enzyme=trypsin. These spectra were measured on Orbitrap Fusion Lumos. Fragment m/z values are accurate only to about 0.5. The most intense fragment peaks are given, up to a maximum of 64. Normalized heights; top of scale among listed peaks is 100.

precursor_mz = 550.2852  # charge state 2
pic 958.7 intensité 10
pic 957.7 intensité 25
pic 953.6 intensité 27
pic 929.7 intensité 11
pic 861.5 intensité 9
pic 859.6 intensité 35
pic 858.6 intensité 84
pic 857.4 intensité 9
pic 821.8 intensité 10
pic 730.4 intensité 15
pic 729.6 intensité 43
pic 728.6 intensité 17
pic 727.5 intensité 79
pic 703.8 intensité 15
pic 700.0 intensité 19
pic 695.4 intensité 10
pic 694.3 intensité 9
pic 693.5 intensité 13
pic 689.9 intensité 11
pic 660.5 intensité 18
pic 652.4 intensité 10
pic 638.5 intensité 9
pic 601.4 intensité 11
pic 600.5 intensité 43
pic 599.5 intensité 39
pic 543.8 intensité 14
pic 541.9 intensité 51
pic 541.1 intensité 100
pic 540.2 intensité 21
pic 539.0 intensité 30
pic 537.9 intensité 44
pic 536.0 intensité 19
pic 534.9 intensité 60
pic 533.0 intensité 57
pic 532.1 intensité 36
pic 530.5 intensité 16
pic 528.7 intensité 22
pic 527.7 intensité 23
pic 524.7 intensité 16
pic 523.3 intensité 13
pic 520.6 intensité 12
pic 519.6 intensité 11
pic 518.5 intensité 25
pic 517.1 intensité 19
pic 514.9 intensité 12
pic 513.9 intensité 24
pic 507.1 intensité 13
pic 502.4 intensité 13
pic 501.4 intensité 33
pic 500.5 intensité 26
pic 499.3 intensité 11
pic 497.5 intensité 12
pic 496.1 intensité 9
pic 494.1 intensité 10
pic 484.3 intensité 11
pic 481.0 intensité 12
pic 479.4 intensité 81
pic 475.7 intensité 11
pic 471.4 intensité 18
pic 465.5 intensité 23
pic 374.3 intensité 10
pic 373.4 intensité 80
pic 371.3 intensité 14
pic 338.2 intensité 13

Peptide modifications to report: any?
No, none.

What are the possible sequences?
AAVEEVQPEK
Est. probability: 0.99

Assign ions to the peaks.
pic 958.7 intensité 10 y8+i
pic 957.7 intensité 25 y8
pic 953.6 intensité 27 b9
pic 929.7 intensité 11 n/a
pic 861.5 intensité 9 n/a
pic 859.6 intensité 35 y7+i
pic 858.6 intensité 84 y7
pic 857.4 intensité 9 n/a
pic 821.8 intensité 10 n/a
pic 730.4 intensité 15 y6+i
pic 729.6 intensité 43 y6
pic 728.6 intensité 17 b7+i
pic 727.5 intensité 79 b7
pic 703.8 intensité 15 n/a
pic 700.0 intensité 19 n/a
pic 695.4 intensité 10 n/a
pic 694.3 intensité 9 n/a
pic 693.5 intensité 13 n/a
pic 689.9 intensité 11 n/a
pic 660.5 intensité 18 n/a
pic 652.4 intensité 10 n/a
pic 638.5 intensité 9 n/a
pic 601.4 intensité 11 y5+i
pic 600.5 intensité 43 y5
pic 599.5 intensité 39 b6
pic 543.8 intensité 14 n/a
pic 541.9 intensité 51 n/a
pic 541.1 intensité 100 p-18^2
pic 540.2 intensité 21 n/a
pic 539.0 intensité 30 n/a
pic 537.9 intensité 44 n/a
pic 536.0 intensité 19 n/a
pic 534.9 intensité 60 n/a
pic 533.0 intensité 57 n/a
pic 532.1 intensité 36 n/a
pic 530.5 intensité 16 n/a
pic 528.7 intensité 22 n/a
pic 527.7 intensité 23 n/a
pic 524.7 intensité 16 n/a
pic 523.3 intensité 13 n/a
pic 520.6 intensité 12 n/a
pic 519.6 intensité 11 n/a
pic 518.5 intensité 25 n/a
pic 517.1 intensité 19 n/a
pic 514.9 intensité 12 n/a
pic 513.9 intensité 24 n/a
pic 507.1 intensité 13 n/a
pic 502.4 intensité 13 y4+i
pic 501.4 intensité 33 y4
pic 500.5 intensité 26 n/a
pic 499.3 intensité 11 n/a
pic 497.5 intensité 12 n/a
pic 496.1 intensité 9 n/a
pic 494.1 intensité 10 n/a
pic 484.3 intensité 11 n/a
pic 481.0 intensité 12 n/a
pic 479.4 intensité 81 y8^2
pic 475.7 intensité 11 n/a
pic 471.4 intensité 18 n/a
pic 465.5 intensité 23 n/a
pic 374.3 intensité 10 y3+i
pic 373.4 intensité 80 y3
pic 371.3 intensité 14 b4
pic 338.2 intensité 13 n/a

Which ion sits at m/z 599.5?
m/z 599.5 represents b6, namely the first 6 residues (AAVEEV), charge 1+.

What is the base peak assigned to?
m/z 541.1 represents p-18^2, namely the whole peptide after loss of water.